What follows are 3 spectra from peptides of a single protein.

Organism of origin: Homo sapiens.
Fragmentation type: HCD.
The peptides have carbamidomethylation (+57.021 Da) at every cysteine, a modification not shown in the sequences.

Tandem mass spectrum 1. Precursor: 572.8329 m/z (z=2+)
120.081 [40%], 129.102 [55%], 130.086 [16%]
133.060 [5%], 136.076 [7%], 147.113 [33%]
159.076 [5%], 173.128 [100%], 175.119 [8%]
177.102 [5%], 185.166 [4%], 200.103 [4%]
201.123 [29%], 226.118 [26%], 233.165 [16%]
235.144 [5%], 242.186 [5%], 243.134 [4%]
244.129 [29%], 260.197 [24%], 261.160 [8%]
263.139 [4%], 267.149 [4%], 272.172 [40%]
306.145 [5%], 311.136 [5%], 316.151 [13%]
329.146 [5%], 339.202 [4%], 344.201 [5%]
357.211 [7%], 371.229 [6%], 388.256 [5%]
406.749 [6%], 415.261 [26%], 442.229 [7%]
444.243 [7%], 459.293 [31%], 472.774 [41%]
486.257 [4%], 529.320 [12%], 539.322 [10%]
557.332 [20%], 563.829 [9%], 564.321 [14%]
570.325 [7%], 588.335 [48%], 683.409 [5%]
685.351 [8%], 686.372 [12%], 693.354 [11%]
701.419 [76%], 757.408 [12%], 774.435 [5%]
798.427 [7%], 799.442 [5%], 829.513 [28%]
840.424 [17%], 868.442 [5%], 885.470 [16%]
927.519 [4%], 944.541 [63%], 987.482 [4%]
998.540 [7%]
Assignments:
- y1+, 147.113
- y2+, 260.197
- y3+, 388.256
- y4+, 459.293
- y5+, 588.335
- y6+, 701.419
- y7+, 829.513
- y7++, 415.261
- y8+, 944.541
- y8++, 472.774
- y9++, 529.320
- b2+, 201.123
- b3+, 316.151
- b4+, 444.243
- b5+, 557.332
- b6+, 686.372
- b7+, 757.408
- b8+, 885.470
- y1-H2O+, 129.102
- y1-NH3+, 130.086
- y2-H2O+, 242.186
- y3-NH3+, 371.229
- y5-H2O+, 570.325
- y6-H2O+, 683.409
- y7-NH3++, 406.749
- y8-NH3+, 927.519
- b5-H2O+, 539.322
- b8-NH3+, 868.442
- a2+, 173.128
- precursor-H2O++, 563.829
- precursor-NH3++, 564.321
- AQ internal, 200.103
- LE internal, 243.134
- DK internal, 244.129
- EAQ-H2O internal, 311.136
- EAQ internal, 329.146
- LDK internal, 357.211
- LEAQ internal, 442.229
- DKLE internal, 486.257
Candidate sequences: {"SLDKLEAQLK": "99%"}

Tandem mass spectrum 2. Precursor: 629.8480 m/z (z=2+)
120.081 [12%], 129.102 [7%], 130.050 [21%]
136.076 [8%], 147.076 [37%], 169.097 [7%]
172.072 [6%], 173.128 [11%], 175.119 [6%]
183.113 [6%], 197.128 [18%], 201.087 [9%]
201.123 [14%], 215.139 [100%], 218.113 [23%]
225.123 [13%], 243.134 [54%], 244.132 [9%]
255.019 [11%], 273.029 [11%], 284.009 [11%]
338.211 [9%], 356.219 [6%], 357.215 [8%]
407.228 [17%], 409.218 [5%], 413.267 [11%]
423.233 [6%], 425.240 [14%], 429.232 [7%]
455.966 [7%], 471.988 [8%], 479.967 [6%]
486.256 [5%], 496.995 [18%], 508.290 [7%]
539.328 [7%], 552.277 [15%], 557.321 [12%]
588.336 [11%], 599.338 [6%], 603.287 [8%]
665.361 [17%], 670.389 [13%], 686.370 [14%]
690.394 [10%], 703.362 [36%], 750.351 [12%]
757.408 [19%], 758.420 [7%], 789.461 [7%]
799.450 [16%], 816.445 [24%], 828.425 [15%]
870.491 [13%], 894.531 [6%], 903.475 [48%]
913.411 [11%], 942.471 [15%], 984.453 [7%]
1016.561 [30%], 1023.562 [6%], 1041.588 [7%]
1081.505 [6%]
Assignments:
- y1+, 147.076
- y2+, 218.113
- y5+, 588.336
- y6+, 703.362
- y7+, 816.445
- y8+, 903.475
- y9+, 1016.561
- b2+, 243.134
- b3+, 356.219
- b7+, 799.450
- b9+, 1041.588
- y1-NH3+, 130.050
- y2-NH3+, 201.087
- b2-H2O+, 225.123
- b3-H2O+, 338.211
- b4-H2O+, 425.240
- b8-H2O+, 894.531
- a2+, 215.139
- LS-CO internal, 173.128
- LS-H2O internal, 183.113
- LS internal, 201.123
- LDK internal, 357.215
- LSLD internal, 429.232
- DKLE internal, 486.256
Candidate sequences: {"EILSLDKLEAQ": "99%"}

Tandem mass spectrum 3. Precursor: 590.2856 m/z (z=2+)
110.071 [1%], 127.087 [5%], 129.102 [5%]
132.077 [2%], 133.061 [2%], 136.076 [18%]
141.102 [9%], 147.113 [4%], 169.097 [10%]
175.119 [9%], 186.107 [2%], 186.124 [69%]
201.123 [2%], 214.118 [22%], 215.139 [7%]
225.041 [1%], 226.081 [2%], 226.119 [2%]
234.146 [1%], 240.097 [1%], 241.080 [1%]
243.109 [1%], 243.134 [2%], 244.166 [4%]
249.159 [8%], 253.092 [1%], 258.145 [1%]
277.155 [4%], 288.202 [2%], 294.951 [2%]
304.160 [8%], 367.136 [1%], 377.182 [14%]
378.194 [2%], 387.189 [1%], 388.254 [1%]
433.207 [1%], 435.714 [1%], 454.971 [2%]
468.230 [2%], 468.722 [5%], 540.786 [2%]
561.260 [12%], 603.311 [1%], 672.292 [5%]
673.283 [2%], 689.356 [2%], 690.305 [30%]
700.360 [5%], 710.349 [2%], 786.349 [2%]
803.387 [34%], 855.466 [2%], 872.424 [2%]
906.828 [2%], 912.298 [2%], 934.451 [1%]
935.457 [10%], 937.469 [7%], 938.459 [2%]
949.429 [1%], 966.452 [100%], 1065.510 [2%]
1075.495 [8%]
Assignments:
- y1+, 175.119
- y2+, 304.160
- y3+, 433.207
- y4+, 561.260
- y5+, 690.305
- y6+, 803.387
- y7+, 966.452
- y8+, 1065.510
- b2+, 214.118
- b3+, 377.182
- y5-H2O+, 672.292
- y5-NH3+, 673.283
- y7-NH3+, 949.429
- a2+, 186.124
- LE-CO internal, 215.139
- LE internal, 243.134
- YL-CO internal, 249.159
- YL internal, 277.155
- Imm-Y, 136.076
Candidate sequences: {"NVYLEQEER": "99%"}

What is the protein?
Cyclin-G2 (CCNG2, Q16589).

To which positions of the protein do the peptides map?
NVYLEQEER (22-30), EILSLDKLEAQ (178-188), SLDKLEAQLK (181-190).

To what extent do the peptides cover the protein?
6% of the protein: 22 of 344 residues.